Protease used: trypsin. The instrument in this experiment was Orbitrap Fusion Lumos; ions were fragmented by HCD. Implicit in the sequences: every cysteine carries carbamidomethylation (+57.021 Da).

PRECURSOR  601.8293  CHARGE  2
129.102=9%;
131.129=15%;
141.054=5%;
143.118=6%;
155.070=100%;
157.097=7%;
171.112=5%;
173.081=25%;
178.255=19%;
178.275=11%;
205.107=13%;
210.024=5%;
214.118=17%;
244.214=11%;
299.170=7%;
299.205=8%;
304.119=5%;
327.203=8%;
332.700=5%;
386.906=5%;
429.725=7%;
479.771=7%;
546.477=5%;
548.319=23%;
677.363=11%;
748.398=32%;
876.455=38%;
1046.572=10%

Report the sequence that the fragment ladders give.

Precursor neutral mass is 1201.644 Da (m/z 601.8293, charge state 2+).

y series, C-terminal end first, starting from the mass of water plus a proton (19.018):
y 548.319: +529.301 = residues left unassigned
y 677.363: +129.044 = E
y 748.398: +71.035 = A
y 876.455: +128.057 = Q
y 1046.572: +170.117 = a gap that could be A + V, or G + L/I
Beyond the last y ion, up to the whole peptide (MH+): 156.08 = a gap that could be G + V

b ladder as read from the N-terminus, with a proton (1.007) as the base:
b 157.097: +156.090 = a gap that could be R, or G + V
b 214.118: +57.021 = G
b 327.203: +113.085 = L/I

Partial sequence: <156.090>GLQAE<529.301>. Leu and Ile weigh the same, so both are written L.

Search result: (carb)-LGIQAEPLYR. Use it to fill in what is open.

Gap 156.090 -> (carb)-L (156.090)
Gap 529.301 -> PLYR (529.301)
The peptide's calculated mass is 1201.646 Da.

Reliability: probable
Assignments: [(876.455, "y7"), (748.398, "y6"), (548.319, "y4"), (214.118, "b2"), (677.363, "y5"), (1046.572, "y9"), (129.102, "a1"), (299.205, "a3"), (327.203, "b3"), (299.170, "internal GIQ"), (157.097, "b1"), (429.725, "y7-H2O 2+"), (143.118, "internal GI-CO"), (171.112, "internal GI")]